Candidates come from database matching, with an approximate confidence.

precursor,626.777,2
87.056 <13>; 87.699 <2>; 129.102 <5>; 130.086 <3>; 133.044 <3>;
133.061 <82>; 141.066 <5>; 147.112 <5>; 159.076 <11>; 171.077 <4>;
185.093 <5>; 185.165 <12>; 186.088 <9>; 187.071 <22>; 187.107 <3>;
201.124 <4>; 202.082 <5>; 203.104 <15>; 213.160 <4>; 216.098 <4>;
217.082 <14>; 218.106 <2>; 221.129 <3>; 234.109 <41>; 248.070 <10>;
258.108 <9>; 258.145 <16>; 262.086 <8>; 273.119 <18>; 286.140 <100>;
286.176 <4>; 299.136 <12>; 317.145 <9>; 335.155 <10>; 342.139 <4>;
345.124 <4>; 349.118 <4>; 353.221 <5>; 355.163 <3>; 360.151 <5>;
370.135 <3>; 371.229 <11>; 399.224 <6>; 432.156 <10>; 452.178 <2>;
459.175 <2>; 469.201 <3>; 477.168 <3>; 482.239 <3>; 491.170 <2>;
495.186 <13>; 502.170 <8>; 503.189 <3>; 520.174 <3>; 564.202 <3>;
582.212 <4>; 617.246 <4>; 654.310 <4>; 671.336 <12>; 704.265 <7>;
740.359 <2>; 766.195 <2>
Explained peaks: 133.06 -> y1 +N, 234.11 -> y2 +T, 335.16 -> y3 +T, 495.19 -> y4 +C[Carbamidomethyl], 582.21 -> y5 +S, 187.07 -> b2 +AD, 286.14 -> b3 +V, 399.22 -> b4 +I, 671.34 -> b7 +SNA, 216.10 -> y2-H2O, 217.08 -> y2-NH3, 317.15 -> y3-H2O, 564.20 -> y5-H2O, 654.31 -> b7-NH3, 740.36 -> b8-H2O, 159.08 -> a2, 258.15 -> a3, 371.23 -> a4, 185.09 -> int(TT-H2O), 185.17 -> int(VI-CO), 186.09 -> int(NA), 201.12 -> int(IS), 202.08 -> int(SN), 203.10 -> int(TT), 213.16 -> int(VI), 248.07 -> int(SC[Carbamidomethyl]), 262.09 -> int(C[Carbamidomethyl]T), 273.12 -> int(SNA), 349.12 -> int(SC[Carbamidomethyl]T), 360.15 -> int(SNAS), 87.06 -> imm. N, 133.04 -> imm. C(cam)
Best match: ADVISNASC[Carbamidomethyl]TTN (0.99)
Modified residues: carbamidomethylation on C9 | Calculated monoisotopic mass: 1251.5401 Da | Share of listed intensity explained: 79% | Bonds covered: 8 of 11 | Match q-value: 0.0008 | Peptide ends: one end was not made by the enzyme | Residues the ladder does not order: A1-D2, S5-A7

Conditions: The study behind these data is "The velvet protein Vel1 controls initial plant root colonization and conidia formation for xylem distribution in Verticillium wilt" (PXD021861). Organism of origin: Verticillium dahliae JR2. Experimental condition: strain: JR2; material: mycelium; medium: potato dextrose medium; time: 72 h growth; extract: GFP-Trap affinity pull-down. enzyme=trypsin. Mass spectrometer: Q Exactive HF. Multiply charged fragments may be listed at their singly charged m/z, since the data were charge-deconvoluted.